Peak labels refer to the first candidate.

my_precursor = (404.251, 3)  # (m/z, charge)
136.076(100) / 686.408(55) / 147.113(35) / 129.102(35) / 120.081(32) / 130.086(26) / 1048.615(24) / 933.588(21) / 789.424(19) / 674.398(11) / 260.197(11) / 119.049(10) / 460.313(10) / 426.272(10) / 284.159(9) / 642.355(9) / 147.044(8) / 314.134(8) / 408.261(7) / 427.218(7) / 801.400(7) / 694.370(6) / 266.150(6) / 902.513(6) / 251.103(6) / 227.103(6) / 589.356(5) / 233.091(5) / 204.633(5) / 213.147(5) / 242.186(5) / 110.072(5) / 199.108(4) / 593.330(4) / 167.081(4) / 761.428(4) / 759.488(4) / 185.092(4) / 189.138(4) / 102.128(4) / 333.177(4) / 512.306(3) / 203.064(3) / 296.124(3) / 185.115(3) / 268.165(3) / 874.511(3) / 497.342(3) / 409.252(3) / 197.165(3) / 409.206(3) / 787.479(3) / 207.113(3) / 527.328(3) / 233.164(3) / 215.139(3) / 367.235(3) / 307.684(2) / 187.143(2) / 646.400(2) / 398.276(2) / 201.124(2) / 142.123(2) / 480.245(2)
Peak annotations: 147.113 y1, 260.197 y2, 187.143 y3++, 460.313 y4, 589.356 y5, 686.408 y6, 242.186 b2, 426.272 b4, 129.102 y1-H2O, 130.086 y1-NH3, 408.261 b4-H2O, 204.633 b4-H2O++, 398.276 a4, 266.150 int PSV-H2O, 284.159 int PSV, 296.124 int PES-H2O, 314.134 int PES, 427.218 int PESL
Best match: KIPSVPESLLK
Confidence: 99%
Modified residues: none
Calculated mass: 1209.7333 Da
Cleavages seen: 8 of 10
Organism: Danio rerio
Neutral mass: 1209.731 Da

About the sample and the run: The sample material stems from Danio rerio. Recorded for this sample: material: larval heads. The digest was prepared with trypsin. The instrument in this experiment was Q Exactive. Fragment m/z values are singly charged equivalents where a charge could be assigned, and as recorded otherwise.